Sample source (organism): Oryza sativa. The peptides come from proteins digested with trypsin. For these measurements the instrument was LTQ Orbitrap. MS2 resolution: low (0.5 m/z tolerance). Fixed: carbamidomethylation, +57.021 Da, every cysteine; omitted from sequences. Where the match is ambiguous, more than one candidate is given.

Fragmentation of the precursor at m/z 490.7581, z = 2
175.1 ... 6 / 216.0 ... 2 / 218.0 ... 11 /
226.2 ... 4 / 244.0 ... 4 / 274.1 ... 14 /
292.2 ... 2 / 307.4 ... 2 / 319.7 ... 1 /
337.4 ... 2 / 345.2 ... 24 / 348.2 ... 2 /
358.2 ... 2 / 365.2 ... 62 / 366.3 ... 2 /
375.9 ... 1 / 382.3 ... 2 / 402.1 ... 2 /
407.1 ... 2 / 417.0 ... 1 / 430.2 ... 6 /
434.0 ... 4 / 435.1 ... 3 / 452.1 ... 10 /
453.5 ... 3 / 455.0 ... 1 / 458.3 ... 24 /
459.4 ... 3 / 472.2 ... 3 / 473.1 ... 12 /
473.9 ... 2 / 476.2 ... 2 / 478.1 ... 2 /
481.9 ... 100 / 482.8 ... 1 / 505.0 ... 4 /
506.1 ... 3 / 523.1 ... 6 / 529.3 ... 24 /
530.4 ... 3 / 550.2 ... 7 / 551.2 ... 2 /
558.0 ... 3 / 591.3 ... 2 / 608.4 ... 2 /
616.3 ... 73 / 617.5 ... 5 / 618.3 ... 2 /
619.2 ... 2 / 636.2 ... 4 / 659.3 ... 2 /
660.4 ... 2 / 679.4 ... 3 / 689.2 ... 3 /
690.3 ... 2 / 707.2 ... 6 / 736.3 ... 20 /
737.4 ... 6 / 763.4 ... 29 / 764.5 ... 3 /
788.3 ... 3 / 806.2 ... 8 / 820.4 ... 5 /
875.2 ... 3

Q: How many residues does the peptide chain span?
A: Length: 9 residues.

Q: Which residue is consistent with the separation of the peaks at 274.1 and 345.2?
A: The peaks are 71.1 apart, matching alanine (A) with residue mass 71.0.

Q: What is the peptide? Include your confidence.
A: {"CGFSALAVR": 0.99}

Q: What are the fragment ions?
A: 175.1 -> y_1, 274.1 -> y_2, 345.2 -> y_3, 458.3 -> y_4, 529.3 -> y_5, 616.3 -> y_6, 763.4 -> y_7, 820.4 -> y_8, 218.0 -> b_2, 365.2 -> b_3, 452.1 -> b_4, 523.1 -> b_5, 636.2 -> b_6, 707.2 -> b_7, 434.0 -> b_4-H2O, 689.2 -> b_7-H2O, 788.3 -> b_8-H2O, 481.9 -> parent-H2O++, 366.3 -> b_3 iso1, 459.4 -> y_4 iso1, 530.4 -> y_5 iso1, 617.5 -> y_6 iso1, 690.3 -> b_7-H2O iso1, 764.5 -> y_7 iso1

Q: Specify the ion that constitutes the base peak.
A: The peak at m/z 481.9 is assigned to parent-H2O++, which represents the whole peptide after loss of water.